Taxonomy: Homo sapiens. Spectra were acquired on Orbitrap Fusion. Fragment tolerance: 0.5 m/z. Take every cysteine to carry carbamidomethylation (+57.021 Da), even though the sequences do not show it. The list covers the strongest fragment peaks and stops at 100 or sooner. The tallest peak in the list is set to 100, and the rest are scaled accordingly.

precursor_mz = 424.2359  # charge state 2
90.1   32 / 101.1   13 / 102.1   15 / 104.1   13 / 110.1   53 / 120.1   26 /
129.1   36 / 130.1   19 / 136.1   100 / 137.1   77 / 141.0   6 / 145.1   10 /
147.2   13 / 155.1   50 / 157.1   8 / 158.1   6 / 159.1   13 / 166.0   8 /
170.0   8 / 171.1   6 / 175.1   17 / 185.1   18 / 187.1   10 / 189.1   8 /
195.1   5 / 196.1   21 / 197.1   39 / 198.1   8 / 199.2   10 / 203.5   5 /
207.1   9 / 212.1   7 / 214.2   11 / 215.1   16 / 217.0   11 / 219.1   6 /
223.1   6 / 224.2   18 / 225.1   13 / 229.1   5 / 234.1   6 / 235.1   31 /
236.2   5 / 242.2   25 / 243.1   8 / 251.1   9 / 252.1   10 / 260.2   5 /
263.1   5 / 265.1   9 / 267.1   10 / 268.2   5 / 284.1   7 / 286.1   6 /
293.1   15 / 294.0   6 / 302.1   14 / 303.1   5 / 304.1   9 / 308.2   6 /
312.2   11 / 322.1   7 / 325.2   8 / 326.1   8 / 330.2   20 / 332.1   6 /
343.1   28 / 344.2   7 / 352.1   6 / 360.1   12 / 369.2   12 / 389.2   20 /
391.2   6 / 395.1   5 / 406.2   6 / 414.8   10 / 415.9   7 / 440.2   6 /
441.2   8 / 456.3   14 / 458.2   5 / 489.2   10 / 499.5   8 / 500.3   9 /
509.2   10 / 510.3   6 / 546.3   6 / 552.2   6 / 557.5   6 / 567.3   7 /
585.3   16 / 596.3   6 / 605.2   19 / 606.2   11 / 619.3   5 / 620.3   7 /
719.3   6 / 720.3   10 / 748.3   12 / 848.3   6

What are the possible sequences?
VYELTSK[+8.0142] - 99%

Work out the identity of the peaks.
136.1 [Imm-Y], 155.1 [y1], 224.2 [y2-18], 235.1 [a2], 242.2 [y2], 263.1 [b2], 293.1 [y5^2], 325.2 [y3-18], 326.1 [y3-17], 343.1 [y3], 456.3 [y4], 567.3 [y5-18], 585.3 [y5], 748.3 [y6]

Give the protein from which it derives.
Microprocessor complex subunit DGCR8 (DGCR8, Q8WYQ5), residues 608 to 614.